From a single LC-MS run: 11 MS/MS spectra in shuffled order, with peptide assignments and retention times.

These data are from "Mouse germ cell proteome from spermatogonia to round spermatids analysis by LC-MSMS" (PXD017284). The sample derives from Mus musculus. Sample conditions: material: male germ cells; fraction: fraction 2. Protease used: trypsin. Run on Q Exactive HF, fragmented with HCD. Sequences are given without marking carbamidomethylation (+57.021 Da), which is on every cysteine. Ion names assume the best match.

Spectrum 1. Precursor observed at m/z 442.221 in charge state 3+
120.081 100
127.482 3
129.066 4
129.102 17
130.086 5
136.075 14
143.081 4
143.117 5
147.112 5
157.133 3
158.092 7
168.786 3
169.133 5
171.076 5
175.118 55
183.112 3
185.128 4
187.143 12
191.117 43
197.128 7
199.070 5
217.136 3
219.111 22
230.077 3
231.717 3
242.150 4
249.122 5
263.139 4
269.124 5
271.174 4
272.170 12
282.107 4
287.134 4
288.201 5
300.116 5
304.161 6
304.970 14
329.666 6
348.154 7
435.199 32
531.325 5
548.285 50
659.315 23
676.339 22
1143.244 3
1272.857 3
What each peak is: y1 at 175.118, y2 at 304.161, y3 at 435.199, y4 at 548.285, y5 at 676.339, b2 at 219.111, b3 at 348.154, y1-NH3 at 158.092, y2-NH3 at 287.134, y5-NH3 at 659.315, y5-H2O++ at 329.666, a2 at 191.117, int LQ at 242.150, immonium F at 120.081
What it could be:
1) AFESTLQLMER (very high, 99%)
Recorded at 65.1 min

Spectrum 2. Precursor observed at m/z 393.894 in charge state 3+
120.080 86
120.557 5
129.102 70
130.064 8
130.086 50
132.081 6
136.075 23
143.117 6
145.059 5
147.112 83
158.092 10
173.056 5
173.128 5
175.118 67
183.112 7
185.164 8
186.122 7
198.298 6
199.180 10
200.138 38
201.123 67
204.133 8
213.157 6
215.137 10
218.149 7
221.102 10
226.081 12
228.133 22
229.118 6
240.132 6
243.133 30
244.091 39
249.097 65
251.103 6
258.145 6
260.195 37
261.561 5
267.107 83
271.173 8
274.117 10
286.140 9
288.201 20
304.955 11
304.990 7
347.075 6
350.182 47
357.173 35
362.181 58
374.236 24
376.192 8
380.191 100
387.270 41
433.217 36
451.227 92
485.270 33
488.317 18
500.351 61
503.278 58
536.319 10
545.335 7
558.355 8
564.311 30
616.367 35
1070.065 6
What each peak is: y1 at 147.112, y2 at 260.195, y3 at 374.236, y4 at 503.278, y5 at 616.367, b2 at 267.107, b3 at 380.191, b4 at 451.227, b5 at 564.311, y1-H2O at 129.102, y1-NH3 at 130.086, y4-H2O at 485.270, b2-H2O at 249.097, b3-H2O at 362.181, b4-H2O at 433.217, a5 at 536.319, int NI-CO at 200.138, int LE-CO at 215.137, int EN-H2O at 226.081, int NI at 228.133, int LE at 243.133, int EN at 244.091, int LEN at 357.173
What it could be:
1) EHLAILENIK (very high, 99%)
Recorded at 55.2 min

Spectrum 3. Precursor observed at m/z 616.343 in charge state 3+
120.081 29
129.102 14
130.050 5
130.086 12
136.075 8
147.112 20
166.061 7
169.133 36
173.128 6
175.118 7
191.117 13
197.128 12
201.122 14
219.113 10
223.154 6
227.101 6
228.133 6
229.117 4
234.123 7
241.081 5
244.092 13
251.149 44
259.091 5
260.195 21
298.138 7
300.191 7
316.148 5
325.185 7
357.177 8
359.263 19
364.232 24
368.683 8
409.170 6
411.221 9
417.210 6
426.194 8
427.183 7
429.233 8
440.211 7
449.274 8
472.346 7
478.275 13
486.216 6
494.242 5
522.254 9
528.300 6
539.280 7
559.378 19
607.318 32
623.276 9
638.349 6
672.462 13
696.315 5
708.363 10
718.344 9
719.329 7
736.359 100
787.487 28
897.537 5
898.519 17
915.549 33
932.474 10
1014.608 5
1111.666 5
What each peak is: y1 at 147.112, y2 at 260.195, y3 at 359.263, y4 at 472.346, y5 at 559.378, y6 at 672.462, y7 at 787.487, y8 at 915.549, y9 at 1014.608, y10 at 1111.666, b2 at 251.149, b3 at 364.232, b4 at 478.275, b5 at 607.318, b6 at 736.359, b6++ at 368.683, b7++ at 417.210, b8 at 932.474, y1-H2O at 129.102, y1-NH3 at 130.086, y8-H2O at 897.537, y8-NH3 at 898.519, y8-H2O++ at 449.274, b6-H2O at 718.344, b6-NH3 at 719.329, b9-NH3++ at 522.254, a2 at 223.154, a6 at 708.363, int PV-CO at 169.133, int LS-CO at 173.128, int PV at 197.128, int LS at 201.122, int EP at 227.101, int LN at 228.133, int DL at 229.117, int EE-H2O at 241.081, int NE at 244.092, int EE at 259.091, int DLS-H2O at 298.138, int SIV at 300.191, int DLS at 316.148, int PVQ at 325.185, int LNE at 357.177, int DLSI at 429.233, int PVQD at 440.211, int LNEE at 486.216
What it could be:
1) LHLNEEPVQDLSIVLK (very high, 99%)
Recorded at 75.4 min

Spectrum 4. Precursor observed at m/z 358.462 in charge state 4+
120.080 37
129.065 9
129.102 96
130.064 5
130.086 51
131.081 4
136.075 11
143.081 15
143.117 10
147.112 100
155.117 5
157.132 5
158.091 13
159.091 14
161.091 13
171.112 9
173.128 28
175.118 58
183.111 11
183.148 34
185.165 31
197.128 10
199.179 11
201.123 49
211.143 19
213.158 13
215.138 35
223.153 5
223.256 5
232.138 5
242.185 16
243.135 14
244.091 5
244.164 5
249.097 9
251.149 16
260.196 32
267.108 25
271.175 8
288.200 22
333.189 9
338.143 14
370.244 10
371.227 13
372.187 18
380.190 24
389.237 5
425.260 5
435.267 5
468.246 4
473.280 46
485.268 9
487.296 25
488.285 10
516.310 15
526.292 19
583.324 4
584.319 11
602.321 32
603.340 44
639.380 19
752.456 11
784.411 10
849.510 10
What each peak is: y1 at 147.112, y2 at 260.196, y3 at 389.237, y4 at 526.292, y5 at 639.380, y6 at 752.456, y7 at 849.510, y7++ at 425.260, b2 at 242.185, b3 at 370.244, b4 at 485.268, b4++ at 243.135, y1-H2O at 129.102, y1-NH3 at 130.086, y3-H2O at 371.227, b4-NH3 at 468.246, int KQD at 372.187, int IHE at 380.190
What it could be:
1) LKQDPPIIHELK (very high, 99%)
Recorded at 36.8 min

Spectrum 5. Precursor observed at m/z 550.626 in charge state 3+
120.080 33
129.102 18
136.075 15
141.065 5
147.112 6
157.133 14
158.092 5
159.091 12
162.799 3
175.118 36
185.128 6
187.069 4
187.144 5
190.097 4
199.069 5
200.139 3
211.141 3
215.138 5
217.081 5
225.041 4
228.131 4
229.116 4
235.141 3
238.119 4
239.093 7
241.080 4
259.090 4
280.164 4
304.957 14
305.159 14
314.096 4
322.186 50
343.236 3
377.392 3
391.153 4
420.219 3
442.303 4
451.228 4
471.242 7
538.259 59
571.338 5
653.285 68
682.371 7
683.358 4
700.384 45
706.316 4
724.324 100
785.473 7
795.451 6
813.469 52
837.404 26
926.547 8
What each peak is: y1 at 175.118, y2 at 322.186, y3 at 451.228, y4 at 538.259, y5 at 653.285, y6 at 724.324, y7 at 837.404, b3 at 343.236, b4 at 442.303, b5 at 571.338, b6 at 700.384, b7 at 813.469, b8 at 926.547, y1-NH3 at 158.092, y2-NH3 at 305.159, y6-H2O at 706.316, b6-H2O at 682.371, b6-NH3 at 683.358, b7-H2O at 795.451, a7 at 785.473, int LA-CO at 157.133, int LA at 185.128, int AD at 187.069, int TI-CO at 187.144, int SE-H2O at 199.069, int TI at 215.138, int SE at 217.081, int VE at 229.116, int EE-H2O at 241.080, int EE at 259.090, int IVEE at 471.242, immonium F at 120.080
What it could be:
1) KTIVEELLADSEFR (very high, 99%)
Recorded at 82.0 min

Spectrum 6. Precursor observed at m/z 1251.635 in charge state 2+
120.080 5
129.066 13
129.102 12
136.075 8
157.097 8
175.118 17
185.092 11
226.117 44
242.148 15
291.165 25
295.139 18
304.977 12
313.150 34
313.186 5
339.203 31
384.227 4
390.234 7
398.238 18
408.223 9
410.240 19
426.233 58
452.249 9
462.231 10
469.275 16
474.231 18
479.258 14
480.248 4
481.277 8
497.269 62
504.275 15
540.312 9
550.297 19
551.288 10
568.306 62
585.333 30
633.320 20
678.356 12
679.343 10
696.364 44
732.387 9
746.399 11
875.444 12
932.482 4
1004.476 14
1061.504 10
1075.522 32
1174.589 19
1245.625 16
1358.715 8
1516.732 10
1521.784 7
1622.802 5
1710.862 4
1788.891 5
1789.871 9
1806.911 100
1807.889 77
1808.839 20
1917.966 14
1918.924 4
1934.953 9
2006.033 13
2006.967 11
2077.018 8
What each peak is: y3 at 291.165, y4 at 390.234, y5 at 504.275, y6 at 633.320, y7 at 746.399, y8 at 875.444, y9 at 1004.476, y10 at 1075.522, y11 at 1174.589, y12 at 1245.625, y13 at 1358.715, y14 at 1521.784, y15 at 1622.802, y17 at 1806.911, y18 at 1934.953, y19 at 2006.033, y20 at 2077.018, b2 at 185.092, b3 at 313.150, b4 at 426.233, b5 at 497.269, b6 at 568.306, b7 at 696.364, y1-H2O at 129.102, y17-H2O at 1788.891, y17-NH3 at 1789.871, y18-NH3 at 1917.966, b3-H2O at 295.139, b4-H2O at 408.223, b5-H2O at 479.258, b5-NH3 at 480.248, b6-H2O at 550.297, b6-NH3 at 551.288, b7-H2O at 678.356, b7-NH3 at 679.343, a2 at 157.097, a4 at 398.238, a5 at 469.275, a6 at 540.312, int PQ at 226.117, int QL at 242.148, int QLA at 313.186, int PQL at 339.203, int PQLA at 410.240, int PQLAA at 481.277, immonium Y at 136.075
What it could be:
1) SPQLAAQPSTYLAVAEELENVSGK (very high, 99%)
Recorded at 82.4 min

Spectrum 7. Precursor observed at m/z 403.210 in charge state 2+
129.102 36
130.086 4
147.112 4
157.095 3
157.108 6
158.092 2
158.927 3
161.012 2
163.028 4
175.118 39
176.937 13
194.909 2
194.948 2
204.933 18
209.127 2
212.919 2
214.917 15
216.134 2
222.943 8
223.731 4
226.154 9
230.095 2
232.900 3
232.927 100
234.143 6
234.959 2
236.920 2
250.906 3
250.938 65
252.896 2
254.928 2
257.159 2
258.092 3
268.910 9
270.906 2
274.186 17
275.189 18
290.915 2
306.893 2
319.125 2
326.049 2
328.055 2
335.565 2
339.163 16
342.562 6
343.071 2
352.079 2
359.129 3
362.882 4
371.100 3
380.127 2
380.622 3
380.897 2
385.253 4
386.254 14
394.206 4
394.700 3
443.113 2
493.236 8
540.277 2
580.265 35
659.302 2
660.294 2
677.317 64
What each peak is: y1 at 175.118, y5 at 493.236, y6 at 580.265, y7 at 677.317, y7++ at 339.163, b2 at 226.154, y1-H2O at 157.108, y1-NH3 at 158.092, y7-H2O at 659.302, y7-NH3 at 660.294, b2-NH3 at 209.127, precursor-H2O++ at 394.206, precursor-NH3++ at 394.700, int SGSS at 319.125
What it could be:
1) KPSGSSSR (very high, 98%)
Recorded at 9.8 min

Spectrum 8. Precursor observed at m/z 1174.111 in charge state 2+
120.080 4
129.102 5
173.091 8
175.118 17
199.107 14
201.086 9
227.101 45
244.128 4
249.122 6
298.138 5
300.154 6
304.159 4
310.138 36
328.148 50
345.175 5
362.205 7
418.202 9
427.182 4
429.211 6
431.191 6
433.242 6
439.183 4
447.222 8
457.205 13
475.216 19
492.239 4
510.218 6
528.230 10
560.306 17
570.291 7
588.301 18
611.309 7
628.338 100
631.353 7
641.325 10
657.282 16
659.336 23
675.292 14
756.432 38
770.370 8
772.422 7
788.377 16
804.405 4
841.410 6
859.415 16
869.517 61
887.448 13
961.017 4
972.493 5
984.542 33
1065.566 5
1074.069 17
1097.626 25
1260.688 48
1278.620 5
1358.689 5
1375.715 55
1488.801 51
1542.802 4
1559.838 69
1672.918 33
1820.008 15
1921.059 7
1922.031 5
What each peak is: y1 at 175.118, y2 at 304.159, y3 at 418.202, y5 at 628.338, y6 at 756.432, y7 at 869.517, y8 at 984.542, y9 at 1097.626, y10 at 1260.688, y11 at 1375.715, y12 at 1488.801, y13 at 1559.838, y14 at 1672.918, y16++ at 961.017, y18++ at 1074.069, b2 at 201.086, b3 at 298.138, b4 at 427.182, b5 at 528.230, b6 at 675.292, b7 at 788.377, b8 at 859.415, b9 at 972.493, y5-NH3 at 611.309, y11-NH3 at 1358.689, y13-NH3 at 1542.802, b5-H2O at 510.218, b6-H2O at 657.282, b7-H2O at 770.370, b8-H2O at 841.410, a2 at 173.091, int EP-CO at 199.107, int EP at 227.101, int TF at 249.122, int ALD at 300.154, int PET-H2O at 310.138, int PET at 328.148, int TFL at 362.205, int TFLA at 433.242, int PETF at 475.216, int PETFL at 588.301, int PETFLA at 659.336, immonium F at 120.080
What it could be:
1) AEPETFLALDYLDIKPINER (very high, 99%)
Recorded at 81.5 min

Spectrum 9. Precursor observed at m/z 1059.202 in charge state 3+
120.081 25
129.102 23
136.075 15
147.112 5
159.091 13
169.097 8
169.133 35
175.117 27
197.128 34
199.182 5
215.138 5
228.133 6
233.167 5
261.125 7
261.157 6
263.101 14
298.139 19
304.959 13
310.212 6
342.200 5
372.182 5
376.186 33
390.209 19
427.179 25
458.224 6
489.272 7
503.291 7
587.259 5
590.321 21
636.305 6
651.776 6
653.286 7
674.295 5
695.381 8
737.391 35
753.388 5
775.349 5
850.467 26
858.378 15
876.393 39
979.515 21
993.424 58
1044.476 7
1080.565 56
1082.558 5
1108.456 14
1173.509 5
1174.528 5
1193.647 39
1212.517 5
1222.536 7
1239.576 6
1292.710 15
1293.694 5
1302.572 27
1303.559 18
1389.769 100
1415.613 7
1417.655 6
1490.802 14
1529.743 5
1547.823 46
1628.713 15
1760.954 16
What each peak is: y1 at 175.117, y4 at 390.209, y5 at 503.291, y6 at 590.321, y7 at 737.391, y8 at 850.467, y9 at 979.515, y10 at 1080.565, y11 at 1193.647, y12 at 1292.710, y13 at 1389.769, y13++ at 695.381, y14 at 1490.802, y15 at 1547.823, y18 at 1760.954, b4 at 458.224, b6 at 674.295, b7 at 775.349, b8 at 876.393, b10 at 1044.476, b11 at 1173.509, b11++ at 587.259, b12 at 1302.572, b12++ at 651.776, b8-H2O at 858.378, int PA at 169.097, int PV-CO at 169.133, int PV at 197.128, int IT at 215.138, int IGG at 228.133, int IF at 261.157, int PAE at 298.139, int PVI at 310.212, int PAEE at 427.179, immonium F at 120.081
What it could be:
1) KDDVSETTPAEEIGGVGTPVITEIFSLGGTR (very high, 99%)
Recorded at 85.6 min

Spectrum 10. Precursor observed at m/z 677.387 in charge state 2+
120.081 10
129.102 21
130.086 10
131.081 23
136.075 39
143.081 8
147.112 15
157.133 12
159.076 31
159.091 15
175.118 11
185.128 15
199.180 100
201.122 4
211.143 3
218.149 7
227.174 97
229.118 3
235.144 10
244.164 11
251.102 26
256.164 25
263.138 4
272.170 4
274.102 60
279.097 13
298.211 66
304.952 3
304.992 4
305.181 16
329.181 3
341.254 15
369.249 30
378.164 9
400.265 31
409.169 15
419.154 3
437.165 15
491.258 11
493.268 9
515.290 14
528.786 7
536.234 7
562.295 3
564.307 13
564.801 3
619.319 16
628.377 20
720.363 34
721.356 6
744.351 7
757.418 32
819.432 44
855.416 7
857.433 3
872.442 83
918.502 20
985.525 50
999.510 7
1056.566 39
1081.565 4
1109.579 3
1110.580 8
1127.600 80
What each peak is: y1 at 147.112, y2 at 244.164, y3 at 400.265, y4 at 515.290, y5 at 628.377, y6 at 757.418, y7 at 872.442, y8 at 985.525, y8++ at 493.268, y9 at 1056.566, y9++ at 528.786, y10 at 1127.600, y10++ at 564.307, b2 at 227.174, b3 at 298.211, b4 at 369.249, y1-H2O at 129.102, y1-NH3 at 130.086, y7-NH3 at 855.416, y10-NH3 at 1110.580, a2 at 199.180, a4 at 341.254, int AA at 143.081, int LA-CO at 157.133, int LA at 185.128, int ID-CO at 201.122, int ID at 229.118, int LAA at 256.164
What it could be:
1) LLAAIDEIDRPK (very high, 99%)
Apparently also in the isolation window: SADYVVTGAWSAK, 2+, precursor 677.83. Ions: b2 at 159.076, y2 at 218.149, b3 at 274.102, y3 at 305.181, b4 at 437.165, y4 at 491.258, b5 at 536.234, y5 at 562.295, y6 at 619.319, y7 at 720.363, y8 at 819.432, y9 at 918.502, y10 at 1081.565
Recorded at 53.5 min

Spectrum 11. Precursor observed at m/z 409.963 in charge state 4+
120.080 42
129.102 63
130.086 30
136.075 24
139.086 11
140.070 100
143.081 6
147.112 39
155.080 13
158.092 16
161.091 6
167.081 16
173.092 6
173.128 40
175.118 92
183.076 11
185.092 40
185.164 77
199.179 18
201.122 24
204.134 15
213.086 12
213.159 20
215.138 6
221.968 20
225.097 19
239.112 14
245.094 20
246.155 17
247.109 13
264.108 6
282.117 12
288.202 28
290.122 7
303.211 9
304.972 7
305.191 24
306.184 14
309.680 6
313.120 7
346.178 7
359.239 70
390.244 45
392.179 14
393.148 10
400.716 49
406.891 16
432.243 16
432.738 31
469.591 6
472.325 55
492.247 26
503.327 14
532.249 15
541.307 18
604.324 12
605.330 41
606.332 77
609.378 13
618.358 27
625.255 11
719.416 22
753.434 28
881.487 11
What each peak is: y1 at 175.118, y2 at 246.155, y3 at 359.239, y4 at 472.325, y5 at 609.378, y5++ at 305.191, y7 at 753.434, y8 at 881.487, y10++ at 541.307, y11+++ at 406.891, y13+++ at 469.591, y1-NH3 at 158.092, y8-H2O++ at 432.243, y8-NH3++ at 432.738, b2-H2O at 213.086, b6-H2O at 625.255, int GSH-H2O at 264.108, int GSH at 282.117
What it could be:
1) ETSTHSLQGSHILAR (very high, 99%)
Recorded at 27.5 min